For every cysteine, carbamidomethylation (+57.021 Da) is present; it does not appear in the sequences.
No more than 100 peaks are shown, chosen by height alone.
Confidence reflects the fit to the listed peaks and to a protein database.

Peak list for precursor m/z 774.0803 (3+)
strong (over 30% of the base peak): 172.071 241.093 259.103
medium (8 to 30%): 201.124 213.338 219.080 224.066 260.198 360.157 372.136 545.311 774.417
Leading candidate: NGSMLDIVTQVRPHNIGPMLK [about even, 60%]
Fragment ions: 172.071 = b2+, 201.124 = int VT, 219.080 = int SM, 241.093 = b3-H2O+, 259.103 = b3+, 260.198 = y2+, 360.157 = int MLD, 372.136 = b4-H2O+, 545.311 = y5+

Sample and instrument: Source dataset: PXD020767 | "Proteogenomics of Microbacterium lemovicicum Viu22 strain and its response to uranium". The specimen is from Microbacterium sp. LEw-1055. Recorded for this sample: strain: Viu22. Proteolysis was carried out with trypsin. Note that the instrument was Q Exactive HF.